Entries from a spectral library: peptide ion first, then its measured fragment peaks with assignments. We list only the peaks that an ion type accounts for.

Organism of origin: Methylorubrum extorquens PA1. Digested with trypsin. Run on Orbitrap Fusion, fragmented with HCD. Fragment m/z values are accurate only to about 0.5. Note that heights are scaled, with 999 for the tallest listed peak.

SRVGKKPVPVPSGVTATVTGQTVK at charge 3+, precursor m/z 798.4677
-----
328.7	73 = b6(2+)
426.7	206 = b8(2+)
475.8	217 = b9(2+)
525.0	999 = b10(2+)
532.2	86 = y5
625.0	353 = y13(2+)
633.4	113 = y6
656.5	120 = b6
664.5	113 = y14-H2O(2+)
673.6	624 = y14(2+)
695.2	222 = b14(2+)
717.1	155 = b22(3+)
732.6	72 = y7
771.7	112 = y16(2+)
780.8	89 = b16(2+)
831.8	66 = b17(2+)
833.5	145 = y8
852.6	289 = b8
853.6	157 = b8+i
1005.6	352 = y10
1006.6	94 = y10+i
1048.7	119 = b10
1124.2	96 = b23(2+)
1248.8	65 = y13
1345.7	293 = y14
1346.7	300 = y14+i
-----
Confidence: confident, 99%

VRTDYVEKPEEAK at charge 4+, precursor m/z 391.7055
-----
136.2	746 = imm. Y
147.1	99 = y1
201.1	126 = y2-NH3
218.2	192 = y2
239.1	242 = b2-NH3 or y4(2+)
256.1	92 = b2
329.2	189 = a3 or y3-H2O
347.2	112 = y3
351.2	69 = y6(2+)
406.7	244 = y7-H2O(2+) or b10(3+)
465.5	65 = y8(2+)
472.2	999 = b4
473.3	200 = b4+i
476.2	63 = y4
555.3	42 = y5-H2O
573.3	721 = y5
574.4	201 = y5+i
635.4	343 = b5
636.3	157 = b5+i
701.4	96 = y6
830.6	40 = y7
-----
Confidence: confident, 99%

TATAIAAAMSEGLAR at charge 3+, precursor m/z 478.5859
-----
145.0	478 = a2
173.1	247 = b2
175.1	251 = y1
246.2	79 = y2
256.1	219 = b3-H2O
327.1	151 = b4-H2O or b8-H2O(2+)
359.3	185 = y3
416.2	791 = y4
417.3	163 = y4+i
529.3	116 = b6
545.3	460 = y5
546.4	125 = y5+i
632.3	999 = y6
763.4	197 = y7
764.4	113 = y7+i
905.5	74 = y9
976.5	141 = y10
-----
Confidence: confident, 99%

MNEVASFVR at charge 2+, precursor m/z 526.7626
-----
157.1	83 = y1-H2O
175.1	116 = y1
246.0	468 = b2
375.1	299 = b3
376.0	81 = b3+i
421.3	78 = y3
457.1	105 = b4-NH3
508.3	274 = y4
509.2	68 = y4+i
579.3	999 = y5
580.4	187 = y5+i
678.4	543 = y6
679.5	123 = y6+i
789.5	65 = y7-H2O
807.5	523 = y7
808.4	104 = y7+i
-----
Confidence: confident, 99%

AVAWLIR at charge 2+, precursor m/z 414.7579
-----
143.2	999 = a2
157.1	285 = y1-H2O
159.1	185 = imm. W
171.2	421 = b2
175.2	376 = y1
242.2	93 = b3
288.2	209 = y2
401.3	364 = y3
402.3	112 = y3+i
587.4	260 = y4
658.4	912 = y5
659.4	183 = y5+i
-----
Confidence: fairly confident, 95%